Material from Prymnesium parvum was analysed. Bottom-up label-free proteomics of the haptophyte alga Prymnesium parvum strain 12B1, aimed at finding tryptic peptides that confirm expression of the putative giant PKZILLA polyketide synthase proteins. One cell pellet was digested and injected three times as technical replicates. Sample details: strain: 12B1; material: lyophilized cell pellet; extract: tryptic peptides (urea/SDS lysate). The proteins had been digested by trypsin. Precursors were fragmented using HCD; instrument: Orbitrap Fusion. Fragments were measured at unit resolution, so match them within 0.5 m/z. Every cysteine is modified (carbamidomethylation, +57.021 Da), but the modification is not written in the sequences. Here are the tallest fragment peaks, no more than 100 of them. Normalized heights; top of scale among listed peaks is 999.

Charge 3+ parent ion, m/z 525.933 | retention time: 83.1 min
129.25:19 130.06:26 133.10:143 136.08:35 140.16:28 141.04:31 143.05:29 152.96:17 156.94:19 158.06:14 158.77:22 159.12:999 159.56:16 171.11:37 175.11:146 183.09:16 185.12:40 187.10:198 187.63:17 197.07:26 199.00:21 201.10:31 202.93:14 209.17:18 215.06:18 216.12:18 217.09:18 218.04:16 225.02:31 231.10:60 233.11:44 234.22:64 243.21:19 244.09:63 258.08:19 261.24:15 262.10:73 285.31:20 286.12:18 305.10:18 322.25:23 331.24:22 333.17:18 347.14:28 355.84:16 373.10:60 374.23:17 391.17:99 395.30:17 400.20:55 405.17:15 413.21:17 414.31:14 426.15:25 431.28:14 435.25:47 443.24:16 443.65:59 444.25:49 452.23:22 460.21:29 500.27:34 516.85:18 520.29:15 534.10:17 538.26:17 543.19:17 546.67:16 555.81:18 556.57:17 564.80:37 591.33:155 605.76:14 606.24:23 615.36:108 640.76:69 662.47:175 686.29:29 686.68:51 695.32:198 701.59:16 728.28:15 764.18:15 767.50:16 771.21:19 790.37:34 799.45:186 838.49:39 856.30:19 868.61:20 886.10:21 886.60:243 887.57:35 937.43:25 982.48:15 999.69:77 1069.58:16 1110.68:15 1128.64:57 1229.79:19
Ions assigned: [(175.11, "y1"), (322.25, "y2"), (435.25, "y3"), (591.33, "y5"), (662.47, "y6"), (799.45, "y7"), (400.20, "y7^2"), (886.60, "y8"), (443.65, "y8^2"), (999.69, "y9"), (500.27, "y9^2"), (1128.64, "y10"), (564.80, "y10^2"), (615.36, "y11^2"), (695.32, "y12^2"), (187.10, "b2"), (347.14, "b3"), (391.17, "y7-H2O^2"), (159.12, "a2"), (887.57, "y8 iso1")]
Shortlist:
  SVCTELSHAGVLFR (prob. 0.99)
Modifications: only the fixed ones; Monoisotopic mass: 1574.7875 Da; Intensity explained: 58%; Backbone bonds with an ion: 11 of 13; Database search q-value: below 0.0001; Source protein: Nucleoside phosphatase GDA1/CD39 (AB1Y20_004318, A0AB34IY45); Location: 120-133; Protein's organism: Prymnesium parvum; Neutral mass: 1574.777 Da; Order taken from the database: S1-V2, G10-V11